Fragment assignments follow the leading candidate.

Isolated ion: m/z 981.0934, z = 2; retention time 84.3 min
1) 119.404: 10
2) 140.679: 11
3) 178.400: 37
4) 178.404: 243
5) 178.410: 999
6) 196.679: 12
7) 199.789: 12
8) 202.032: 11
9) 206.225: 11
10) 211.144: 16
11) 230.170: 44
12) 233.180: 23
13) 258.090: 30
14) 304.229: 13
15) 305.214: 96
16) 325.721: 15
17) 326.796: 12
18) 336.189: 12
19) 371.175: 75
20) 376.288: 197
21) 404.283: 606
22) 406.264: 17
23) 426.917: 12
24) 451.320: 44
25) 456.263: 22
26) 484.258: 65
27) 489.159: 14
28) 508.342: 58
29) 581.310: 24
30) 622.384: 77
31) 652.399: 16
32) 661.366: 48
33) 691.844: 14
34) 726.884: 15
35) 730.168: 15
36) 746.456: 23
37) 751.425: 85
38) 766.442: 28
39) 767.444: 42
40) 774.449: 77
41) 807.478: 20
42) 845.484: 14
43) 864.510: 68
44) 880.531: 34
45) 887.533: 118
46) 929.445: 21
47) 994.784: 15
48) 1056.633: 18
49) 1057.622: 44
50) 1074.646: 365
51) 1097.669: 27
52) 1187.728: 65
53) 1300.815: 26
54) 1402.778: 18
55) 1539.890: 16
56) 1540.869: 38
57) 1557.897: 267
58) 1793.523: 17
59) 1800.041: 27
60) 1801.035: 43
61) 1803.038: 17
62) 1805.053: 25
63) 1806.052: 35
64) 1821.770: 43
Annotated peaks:
| m/z | ion |
|---|---|
| 451.320 | y1 +K(+304.21) |
| 508.342 | y2 +G |
| 622.384 | y3 +N |
| 751.425 | y4 +E |
| 864.510 | y5 +I |
| 1074.646 | y7 +PI |
| 1187.728 | y8 +L |
| 1300.815 | y9 +I |
| 1557.897 | y11 +PC(+57.02) |
| 404.283 | b1 +(+304.21)-V |
| 661.366 | b3 +PC(+57.02) |
| 774.449 | b4 +I |
| 887.533 | b5 +L |
| 1097.669 | b7 +PI |
| 1056.633 | y7-H2O |
| 1057.622 | y7-NH3 |
| 1539.890 | y11-H2O |
| 1540.869 | y11-NH3 |
| 376.288 | a1 |
| 746.456 | a4 |
| 211.144 | LP internal |
| 258.090 | PC(+57.02) internal |
| 371.175 | PC(+57.02)I internal |
| 484.258 | PC(+57.02)IL internal |
| 581.310 | PC(+57.02)ILP internal |
| 305.214 | cleaved tag |
Top candidate: (+304.21)-VPC(+57.02)ILPIIENGK(+304.21)
How sure: 0.99
Mods: a TMTpro tag on the N-terminus, carbamidomethylation on C3 and a TMTpro tag on K12 | Calculated monoisotopic mass: 1960.1677 Da | Matched intensity: 56% | Backbone bonds with an ion: 9 of 11 | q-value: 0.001 | Protein match: ERBB receptor feedback inhibitor 1 (ERRFI1, Q9UJM3) | Position in protein: 376-387 | Organism: Homo sapiens | Measured neutral mass: 1960.172 Da | Stretches of unproven order: P2-C3, P6-I7

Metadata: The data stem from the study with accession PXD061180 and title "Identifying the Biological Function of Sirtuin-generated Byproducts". Source species: Homo sapiens. Proteins were subjected to digestion with trypsin. Precursors were fragmented using HCD; instrument: Orbitrap Fusion Lumos.